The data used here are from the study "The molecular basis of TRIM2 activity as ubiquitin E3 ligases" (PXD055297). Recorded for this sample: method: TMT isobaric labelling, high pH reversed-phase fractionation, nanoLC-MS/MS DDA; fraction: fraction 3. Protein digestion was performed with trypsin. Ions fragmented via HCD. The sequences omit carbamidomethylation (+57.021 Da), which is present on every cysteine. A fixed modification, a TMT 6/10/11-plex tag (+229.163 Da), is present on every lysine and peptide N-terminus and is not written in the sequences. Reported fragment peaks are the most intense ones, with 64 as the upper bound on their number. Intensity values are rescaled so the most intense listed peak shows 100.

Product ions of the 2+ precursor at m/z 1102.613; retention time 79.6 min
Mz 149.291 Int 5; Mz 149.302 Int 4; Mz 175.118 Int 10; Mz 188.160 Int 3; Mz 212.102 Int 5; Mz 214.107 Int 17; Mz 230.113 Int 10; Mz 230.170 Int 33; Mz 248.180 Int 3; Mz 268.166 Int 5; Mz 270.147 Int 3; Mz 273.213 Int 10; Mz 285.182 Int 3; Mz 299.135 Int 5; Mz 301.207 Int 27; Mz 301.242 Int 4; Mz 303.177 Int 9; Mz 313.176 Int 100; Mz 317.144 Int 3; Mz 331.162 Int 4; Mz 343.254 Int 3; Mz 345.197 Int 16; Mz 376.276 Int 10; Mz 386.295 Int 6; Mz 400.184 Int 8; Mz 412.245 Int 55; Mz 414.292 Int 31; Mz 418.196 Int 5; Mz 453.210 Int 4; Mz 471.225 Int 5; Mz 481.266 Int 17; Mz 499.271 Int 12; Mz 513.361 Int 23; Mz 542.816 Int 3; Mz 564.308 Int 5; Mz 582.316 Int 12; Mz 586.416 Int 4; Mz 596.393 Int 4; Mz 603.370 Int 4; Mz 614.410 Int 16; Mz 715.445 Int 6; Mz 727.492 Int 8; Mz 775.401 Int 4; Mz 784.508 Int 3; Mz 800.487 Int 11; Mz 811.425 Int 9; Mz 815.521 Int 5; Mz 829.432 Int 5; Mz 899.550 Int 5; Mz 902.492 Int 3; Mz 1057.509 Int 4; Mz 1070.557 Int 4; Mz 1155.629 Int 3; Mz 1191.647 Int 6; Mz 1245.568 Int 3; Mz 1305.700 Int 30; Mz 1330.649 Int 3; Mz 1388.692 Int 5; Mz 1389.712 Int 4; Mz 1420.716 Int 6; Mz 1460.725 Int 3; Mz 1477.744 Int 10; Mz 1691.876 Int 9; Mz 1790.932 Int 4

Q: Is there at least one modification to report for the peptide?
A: Yes, the peptide has deamidation on N7.

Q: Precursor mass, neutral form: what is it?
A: (m/z − 1.00728) × 2 = 2203.211 Da.

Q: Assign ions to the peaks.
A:
y1	175.118
y8	902.492
y11	1191.647
y12	1305.700
y13	1420.716
y14	1477.744
y16	1691.876
y17	1790.932
b1	301.207
b2	414.292
b3	513.361
b4	614.410
b5	727.492
b6	784.508
b7	899.550
y14-NH3	1460.725
b4-H2O	596.393
a1	273.213
a2	386.295
a4	586.416
int LGN[Deamidated]N	400.184
cleaved tag	230.170

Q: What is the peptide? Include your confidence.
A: ALVTLGN[Deamidated]NAAFSTNQAIIR (near certain)

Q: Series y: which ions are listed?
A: y1, y8, y11, y12, y13, y14, y16 and y17.

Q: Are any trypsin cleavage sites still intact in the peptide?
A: There are none.

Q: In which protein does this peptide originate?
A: Armadillo repeat-containing protein 10 (Armc10, Q9D0L7, Mus musculus), residues 80 to 98.

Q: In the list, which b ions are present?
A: b1, b2, b3, b4, b5, b6 and b7.